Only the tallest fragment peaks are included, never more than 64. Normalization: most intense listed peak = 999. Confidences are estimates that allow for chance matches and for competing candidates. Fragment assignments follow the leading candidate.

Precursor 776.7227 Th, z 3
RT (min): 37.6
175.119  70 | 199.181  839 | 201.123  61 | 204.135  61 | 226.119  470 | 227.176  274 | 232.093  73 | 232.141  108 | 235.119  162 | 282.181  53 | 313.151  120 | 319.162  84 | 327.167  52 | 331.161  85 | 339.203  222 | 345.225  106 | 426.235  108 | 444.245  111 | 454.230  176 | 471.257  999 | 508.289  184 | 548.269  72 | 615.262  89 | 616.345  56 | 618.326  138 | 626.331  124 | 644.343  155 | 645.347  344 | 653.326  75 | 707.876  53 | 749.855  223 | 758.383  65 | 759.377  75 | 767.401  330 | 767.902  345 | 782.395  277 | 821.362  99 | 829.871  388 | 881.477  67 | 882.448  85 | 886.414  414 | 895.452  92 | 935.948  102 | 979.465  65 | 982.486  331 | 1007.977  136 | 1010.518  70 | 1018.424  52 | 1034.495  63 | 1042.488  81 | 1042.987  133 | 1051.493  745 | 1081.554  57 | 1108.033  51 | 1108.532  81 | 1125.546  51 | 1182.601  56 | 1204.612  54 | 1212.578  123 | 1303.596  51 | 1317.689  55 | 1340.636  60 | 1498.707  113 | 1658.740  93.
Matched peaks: 175.119 = y1, 199.181 = a2, 201.123 = internal IS, 227.176 = b2, 232.093 = internal SGS, 232.141 = y2, 331.161 = internal SGSV, 345.225 = y3, 508.289 = y4, 645.347 = y5, 749.855 = y13 2+, 821.362 = y14-NH3 2+, 829.871 = y14 2+, 881.477 = y7, 886.414 = y15 2+, 935.948 = y16 2+, 979.465 = y17 2+, 1007.977 = y18 2+, 1010.518 = y8, 1042.488 = y19-H2O 2+, 1042.987 = y19-NH3 2+, 1051.493 = y19 2+, 1108.033 = y20 2+, 1108.532 = y20 2+ iso1, 1125.546 = y9, 1212.578 = y10, 1340.636 = y11, 1498.707 = y13, 1658.740 = y14
Top hit: IISGSVLC(cam)GTQSDEVHHYLGR
Conf.: high, 99%
Mods: carbamidomethylation on C8
Elemental formula: C99H158N30O33S
Theoretical neutral mass: 2327.1328 Da
Organism: Photorhabdus laumondii
Probably co-isolated: FASTHNDSSAQTVSLEEYVSR, 3+, precursor 776.70. Ions: 653.326 = y5, 895.452 = y7, 982.486 = y8, 1018.424 = b10, 1081.554 = y9, 1182.601 = y10

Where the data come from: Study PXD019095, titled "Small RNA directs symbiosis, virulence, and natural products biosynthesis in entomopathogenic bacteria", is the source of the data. Source organism: Photorhabdus laumondii. Enzyme used for proteolysis: trypsin. Tandem mass spectra were obtained on Q Exactive.